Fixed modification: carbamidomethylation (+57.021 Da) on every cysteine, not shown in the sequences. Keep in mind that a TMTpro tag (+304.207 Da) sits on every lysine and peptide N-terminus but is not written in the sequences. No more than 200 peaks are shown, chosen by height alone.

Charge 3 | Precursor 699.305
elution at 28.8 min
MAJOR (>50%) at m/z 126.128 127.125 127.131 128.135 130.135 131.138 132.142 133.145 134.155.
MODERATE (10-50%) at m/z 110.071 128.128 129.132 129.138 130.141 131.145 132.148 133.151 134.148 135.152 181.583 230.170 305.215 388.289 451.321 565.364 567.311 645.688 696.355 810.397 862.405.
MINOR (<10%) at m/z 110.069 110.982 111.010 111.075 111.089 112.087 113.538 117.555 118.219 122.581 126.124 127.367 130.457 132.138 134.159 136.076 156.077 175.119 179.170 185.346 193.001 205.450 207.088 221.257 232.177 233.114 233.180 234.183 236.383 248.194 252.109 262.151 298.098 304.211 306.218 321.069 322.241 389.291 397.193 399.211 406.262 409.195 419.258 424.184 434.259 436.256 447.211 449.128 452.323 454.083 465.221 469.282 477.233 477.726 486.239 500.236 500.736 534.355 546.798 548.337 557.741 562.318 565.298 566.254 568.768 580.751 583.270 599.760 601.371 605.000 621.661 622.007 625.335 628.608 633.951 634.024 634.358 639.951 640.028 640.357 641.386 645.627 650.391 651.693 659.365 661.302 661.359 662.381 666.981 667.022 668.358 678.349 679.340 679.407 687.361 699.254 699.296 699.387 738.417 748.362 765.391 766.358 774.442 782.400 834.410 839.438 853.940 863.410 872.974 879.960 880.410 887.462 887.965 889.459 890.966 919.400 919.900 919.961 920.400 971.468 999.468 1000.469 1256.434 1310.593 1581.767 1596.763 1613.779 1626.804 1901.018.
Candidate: MENS(ph)NHCCNNK
Confidence: 99%
Molecular formula: C67[13C]14H133N22[15N]4O30PS3
Calculated mass: 2094.8932 Da
Matched intensity: 74%
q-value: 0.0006
From protein: Methyltransferase, putative (PF3D7_1411700, Q8ILX8)
Position in protein: 499-509
Species: Plasmodium falciparum
Precursor neutral mass: 2094.893 Da
Order taken from the database: S4-N5
Matched peaks:
reporter ion	132.142
reporter ion	127.131
reporter ion	131.138
reporter ion	126.128
reporter ion	133.145
reporter ion	128.135
reporter ion	130.135
reporter ion	134.155
reporter ion	127.125
reporter ion	131.145
reporter ion	128.128
reporter ion	129.138
reporter ion	132.148
reporter ion	134.148
reporter ion	130.141
reporter ion	133.151
imm(H)	110.071
reporter ion	129.132
intact tag	305.215
reporter ion	135.152
y1	451.321
b5-H3PO4	862.405
y2	565.364
y5	999.468
y5^2	500.236
y4	839.438
y3	679.407
b2	565.298
b1	436.256
b3	679.340
y5+i	1000.469
y2-NH3	548.337
b4-H3PO4	748.362
intact tag+i	306.218
y6^2	568.768
reporter ion	132.138
b5-H3PO4+i	863.410
y3-NH3	662.381
y1+i	452.323
y5^2+i	500.736
reporter ion	126.124
reporter ion	134.159
imm(H)+i	111.075

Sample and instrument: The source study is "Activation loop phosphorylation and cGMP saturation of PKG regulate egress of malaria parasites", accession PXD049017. The analysed material came from Plasmodium falciparum 3D7. Conditions of this sample: strain: 3D7; material: schizonts; treatment: compound 2 for 2 h then washout for 15 min; extract: phosphopeptides (SMOAC TiO2 and Fe-NTA), high pH reversed-phase fraction; tmt mix: PKG-GFP control, pkg T695A and pkg T695E lines (rapamycin treated), 3 biological x 2 technical replicates; fraction: 4. The protease used was trypsin. Instrument: Orbitrap Eclipse, HCD.